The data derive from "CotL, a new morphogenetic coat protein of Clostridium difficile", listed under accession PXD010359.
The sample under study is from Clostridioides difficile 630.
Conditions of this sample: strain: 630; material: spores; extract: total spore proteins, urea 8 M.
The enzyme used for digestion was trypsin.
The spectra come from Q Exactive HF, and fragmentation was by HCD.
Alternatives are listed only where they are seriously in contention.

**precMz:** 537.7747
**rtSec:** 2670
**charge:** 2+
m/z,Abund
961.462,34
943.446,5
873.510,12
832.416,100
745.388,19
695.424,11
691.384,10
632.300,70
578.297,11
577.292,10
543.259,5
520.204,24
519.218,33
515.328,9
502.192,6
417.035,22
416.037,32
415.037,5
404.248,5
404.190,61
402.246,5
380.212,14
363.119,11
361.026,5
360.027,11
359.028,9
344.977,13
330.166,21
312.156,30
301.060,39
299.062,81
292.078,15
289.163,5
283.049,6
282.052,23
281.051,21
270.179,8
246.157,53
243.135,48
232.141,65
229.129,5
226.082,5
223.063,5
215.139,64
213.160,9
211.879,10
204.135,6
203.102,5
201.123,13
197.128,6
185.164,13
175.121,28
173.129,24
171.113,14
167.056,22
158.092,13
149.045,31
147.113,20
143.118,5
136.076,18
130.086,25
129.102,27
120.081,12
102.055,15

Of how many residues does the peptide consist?
Residues: 10.

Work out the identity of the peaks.
mz,ion
175.12,y1 +R
232.14,y2 +G
404.19,y4 +GN(+0.98)
519.22,y5 +D
632.30,y6 +L
745.39,y7 +I
832.42,y8 +S
961.46,y9 +E
243.14,b2 +IE
330.17,b3 +S
158.09,y1-NH3
502.19,y5-NH3
943.45,y9-H2O
312.16,b3-H2O
215.14,a2
173.13,SI-CO internal
201.12,SI internal
102.06,immonium E

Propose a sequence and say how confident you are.
* IESILDGN(+0.98)GR - very strong, 99%

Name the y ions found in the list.
y1, y2, y4, y5, y6, y7, y8 and y9.

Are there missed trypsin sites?
No missed sites.

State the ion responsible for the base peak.
At m/z 832.416 the ion is y8, which denotes the last 8 residues (SILDGNGR), charge 1+.

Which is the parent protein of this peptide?
Phosphoglucosamine mutase (glmM, Q18CL0), residues 399 to 408.